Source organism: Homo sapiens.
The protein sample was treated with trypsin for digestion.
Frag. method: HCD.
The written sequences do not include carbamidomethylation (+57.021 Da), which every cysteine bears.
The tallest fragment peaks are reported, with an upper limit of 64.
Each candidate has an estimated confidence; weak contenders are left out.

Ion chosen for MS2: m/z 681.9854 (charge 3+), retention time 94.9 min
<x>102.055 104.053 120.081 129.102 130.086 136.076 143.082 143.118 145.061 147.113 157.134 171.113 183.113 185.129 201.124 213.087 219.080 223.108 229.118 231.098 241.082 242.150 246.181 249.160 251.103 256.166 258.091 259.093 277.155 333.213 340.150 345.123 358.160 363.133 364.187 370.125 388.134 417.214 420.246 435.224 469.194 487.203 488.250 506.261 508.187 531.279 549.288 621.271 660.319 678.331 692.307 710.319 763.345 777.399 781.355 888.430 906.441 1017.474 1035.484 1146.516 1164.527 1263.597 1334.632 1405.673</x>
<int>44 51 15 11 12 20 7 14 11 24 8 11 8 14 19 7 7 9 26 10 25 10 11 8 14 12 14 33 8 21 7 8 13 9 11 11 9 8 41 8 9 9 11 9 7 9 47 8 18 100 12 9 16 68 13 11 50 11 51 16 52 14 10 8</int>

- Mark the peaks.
  - E immonium, 102.055
- M immonium, 104.053
- y1-H2O, 129.102
- y1-NH3, 130.086
- Y immonium, 136.076
- internal AA, 143.082
- internal AV-CO, 143.118
- b2, 145.061
- y1, 147.113
- internal LA-CO, 157.134
- internal AV, 171.113
- internal LA, 185.129
- internal VE-CO, 201.124
- internal SM, 219.080
- internal SY-CO, 223.108
- internal VE, 229.118
- internal EE-CO, 231.098
- internal EE-H2O, 241.082
- internal AAV, 242.150
- y2, 246.181
- internal YL-CO, 249.160
- internal SY, 251.103
- internal LAA, 256.166
- b3-H2O, 258.091
- internal EE, 259.093
- internal YL, 277.155
- y3, 333.213
- internal VEE-H2O, 340.150
- b4-H2O, 345.123
- internal VEE, 358.160
- b4, 363.133
- internal SYL, 364.187
- internal EEE-H2O, 370.125
- internal EEE, 388.134
- y4, 420.246
- internal SYLA, 435.224
- internal VEEE, 487.203
- b5-H2O, 508.187
- y5-H2O, 531.279
- y5, 549.288
- b6-H2O, 621.271
- y6-H2O, 660.319
- y6, 678.331
- b7-H2O, 692.307
- b7, 710.319
- b8-H2O, 763.345
- y7, 777.399
- b8, 781.355
- y8-H2O, 888.430
- y8, 906.441
- y9-H2O, 1017.474
- y9, 1035.484
- y10-H2O, 1146.516
- y10, 1164.527
- y11, 1263.597
- y12, 1334.632
- y13, 1405.673

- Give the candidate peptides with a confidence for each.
  1. GSMSYLAAVEEEVEESSVK (secure, 99%)

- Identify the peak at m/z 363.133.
  It is b4 at m/z 363.133: the first 4 residues (GSMS), charge 1+.

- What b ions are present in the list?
  b2, b4, b7 and b8.